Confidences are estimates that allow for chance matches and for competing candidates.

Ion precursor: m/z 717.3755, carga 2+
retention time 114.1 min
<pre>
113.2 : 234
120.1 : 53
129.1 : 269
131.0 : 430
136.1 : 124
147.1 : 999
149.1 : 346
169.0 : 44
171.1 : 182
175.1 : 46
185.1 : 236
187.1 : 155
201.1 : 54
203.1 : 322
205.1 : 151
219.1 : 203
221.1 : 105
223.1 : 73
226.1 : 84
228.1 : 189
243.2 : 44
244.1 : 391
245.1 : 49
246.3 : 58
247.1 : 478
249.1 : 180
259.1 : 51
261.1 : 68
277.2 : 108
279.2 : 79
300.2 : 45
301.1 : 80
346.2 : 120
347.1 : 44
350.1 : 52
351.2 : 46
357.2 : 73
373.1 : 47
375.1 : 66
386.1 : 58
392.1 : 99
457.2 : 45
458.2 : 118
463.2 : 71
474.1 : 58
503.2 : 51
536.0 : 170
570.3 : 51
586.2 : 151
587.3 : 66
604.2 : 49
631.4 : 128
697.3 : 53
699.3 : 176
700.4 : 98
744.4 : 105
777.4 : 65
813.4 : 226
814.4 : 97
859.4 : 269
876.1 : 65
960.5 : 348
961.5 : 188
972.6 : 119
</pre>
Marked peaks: immonium F (120.1); y1-H2O (129.1); y1 (147.1); a2 (219.1); y2-H2O (226.1); y2 (244.1); b2 (247.1); b3 (346.2); y3 (357.2); b4-NH3 (457.2); y4 (458.2); b4 (474.1); y5 (586.2); y5 isotope (587.3); b5-NH3 (604.2); y6 (699.3); y6 isotope (700.4); y7 (813.4); y7 isotope (814.4); y8 (960.5); y8 isotope (961.5)
Candidate peptides:
1. N[Deamidated]MVQFNLQTLPK (98%)
Monoisotopic mass: 1432.7384 Da; Error: -1.4 ppm; Source protein: Eukaryotic translation initiation factor 3 subunit D (Eif3d, O70194); Protein positions: 113-124; Organism: Mus musculus; Order taken from the database: N1-M2

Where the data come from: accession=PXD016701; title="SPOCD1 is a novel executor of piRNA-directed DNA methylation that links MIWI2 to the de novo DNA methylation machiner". The sample under study is from Mus musculus. The study asks how the piRNA-guided protein MIWI2 directs de novo DNA methylation of young transposable elements in male foetal germ cells. Anti-HA affinity purifications from foetal testes of mice carrying HA-tagged SPOCD1 were compared with the same purification from wild-type testes to find SPOCD1-associated proteins, with lysates treated with benzonase. Sample details: material: foetal testis; time: embryonic day 16.5; genotype: Spocd1 HA-tagged (Spocd1HA/+); treatment: benzonase; extract: anti-HA immunoprecipitation. Protein cleavage by trypsin. Spectra were acquired by HCD fragmentation; the instrument was Orbitrap Fusion Lumos. The fragment scans are low resolution (about ±0.5 m/z).